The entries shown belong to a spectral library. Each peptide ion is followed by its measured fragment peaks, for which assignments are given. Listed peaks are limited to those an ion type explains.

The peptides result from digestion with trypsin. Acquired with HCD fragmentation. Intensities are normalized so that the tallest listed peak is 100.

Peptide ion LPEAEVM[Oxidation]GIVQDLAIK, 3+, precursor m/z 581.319
1) 129.102, 78 <y1-H2O>
2) 130.086, 28 <y1-NH3>
3) 147.112, 46 <y1>
4) 183.148, 22 <a2>
5) 211.144, 15 <b2>
6) 260.197, 21 <y2>
7) 298.140, 16 <internal PEA>
8) 300.155, 18 <internal AEV>
9) 331.233, 19 <y3>
10) 343.160, 13 <internal VQD>
11) 427.181, 23 <internal PEAE>
12) 428.214, 20 <internal QDLA>
13) 444.321, 23 <y4>
14) 526.252, 18 <internal PEAEV>
15) 540.266, 30 <b5>
16) 559.340, 27 <y5>
17) 611.341, 16 <a6>
18) 639.332, 53 <b6>
19) 670.382, 25 <y6-NH3>
20) 687.404, 49 <y6>
21) 786.479, 100 <y7>
22) 843.388, 48 <b8>
23) 956.565, 15 <y9>
How sure: 99%

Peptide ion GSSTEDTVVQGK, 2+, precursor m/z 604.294
1) 84.045, 29 <E-H2O immonium>
2) 84.081, 31 <K-NH3 immonium>
3) 101.071, 12 <Q immonium>
4) 102.055, 13 <E immonium>
5) 117.066, 26 <a2>
6) 129.102, 53 <y1-H2O>
7) 130.086, 17 <y1-NH3>
8) 145.061, 37 <b2>
9) 147.113, 20 <y1>
10) 161.092, 19 <internal ST-CO>
11) 171.076, 28 <internal ST-H2O>
12) 186.087, 15 <internal QG>
13) 186.123, 13 <y2-H2O>
14) 189.087, 32 <internal ST>
15) 203.102, 13 <internal TE-CO>
16) 204.134, 90 <y2>
17) 214.081, 35 <b3-H2O>
18) 228.132, 10 <internal VQ>
19) 231.097, 20 <internal TE>
20) 298.139, 14 <internal DTV-H2O>
21) 314.181, 28 <y3-H2O>
22) 315.129, 23 <b4-H2O>
23) 315.166, 37 <y3-NH3>
24) 316.151, 29 <internal DTV>
25) 332.191, 77 <y3>
26) 431.259, 81 <y4>
27) 445.189, 14 <internal EDTV>
28) 530.328, 21 <y5>
29) 631.379, 47 <y6>
30) 746.403, 100 <y7>
31) 857.442, 17 <y8-H2O>
32) 875.450, 61 <y8>
33) 976.486, 26 <y9>
How sure: 99%

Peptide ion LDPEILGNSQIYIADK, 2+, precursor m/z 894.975
1) 129.102, 22 <y1-H2O>
2) 130.087, 9 <y1-NH3>
3) 136.076, 24 <Y immonium>
4) 147.113, 17 <y1>
5) 185.092, 6 <internal DP-CO>
6) 199.107, 25 <internal PE-CO>
7) 201.124, 10 <a2>
8) 213.086, 6 <internal DP>
9) 216.097, 5 <internal SQ>
10) 227.102, 100 <internal PE>
11) 229.117, 8 <b2>
12) 243.133, 5 <internal EI>
13) 244.129, 5 <y2-H2O>
14) 262.140, 12 <y2>
15) 333.176, 34 <y3>
16) 340.186, 62 <internal PEI>
17) 342.130, 17 <internal DPE>
18) 427.216, 7 <a4>
19) 446.262, 20 <y4>
20) 453.272, 14 <internal PEIL>
21) 455.214, 28 <b4>
22) 568.297, 35 <b5>
23) 609.323, 31 <y5>
24) 681.384, 11 <b6>
25) 722.409, 9 <y6>
26) 780.919, 12 <y14^2>
27) 937.505, 11 <y8>
28) 1051.544, 18 <y9>
29) 1091.531, 7 <y10-NH3>
30) 1108.562, 83 <y10>
31) 1204.612, 5 <y11-NH3>
32) 1221.647, 62 <y11>
33) 1334.736, 21 <y12>
How sure: 99%

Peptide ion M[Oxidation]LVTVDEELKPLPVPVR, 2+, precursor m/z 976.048
1) 175.119, 30 <y1>
2) 197.129, 9 <b2-CH4SO>
3) 233.132, 31 <a2>
4) 261.127, 39 <b2>
5) 296.197, 9 <b3-CH4SO>
6) 360.194, 44 <b3>
7) 371.242, 17 <y3>
8) 443.230, 22 <b4-H2O>
9) 461.247, 10 <b4>
10) 542.307, 10 <b5-H2O>
11) 567.365, 12 <y5>
12) 777.497, 100 <y7>
13) 796.453, 8 <y14^2>
14) 845.998, 10 <y15^2>
15) 905.595, 28 <y8>
16) 944.053, 49 <parent-CH4SO^2>
17) 1018.686, 17 <y9>
18) 1147.719, 10 <y10>
19) 1276.771, 16 <y11>
20) 1391.792, 42 <y12>
21) 1490.851, 17 <y13>
22) 1591.904, 44 <y14>
23) 1690.968, 11 <y15>
How sure: 99%

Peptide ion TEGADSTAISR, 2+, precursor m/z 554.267
1) 84.045, 8 <E-H2O immonium>
2) 86.097, 6 <L/I immonium>
3) 101.071, 10 <internal GA-CO>
4) 102.055, 9 <E immonium>
5) 129.066, 5 <internal GA>
6) 159.076, 6 <internal EG-CO>
7) 175.119, 11 <y1>
8) 187.072, 5 <internal EG>
9) 203.102, 100 <a2>
10) 213.087, 5 <b2-H2O>
11) 231.097, 49 <b2>
12) 244.093, 3 <internal GAD>
13) 245.124, 2 <y2-NH3>
14) 262.150, 13 <y2>
15) 270.107, 6 <b3-H2O>
16) 288.119, 26 <b3>
17) 331.163, 2 <a4>
18) 359.155, 2 <b4>
19) 375.234, 8 <y3>
20) 446.271, 10 <y4>
21) 547.320, 12 <y5>
22) 634.350, 31 <y6>
23) 749.377, 28 <y7>
24) 820.415, 11 <y8>
25) 877.435, 78 <y9>
26) 988.462, 2 <y10-H2O>
27) 1006.473, 2 <y10>
How sure: 99%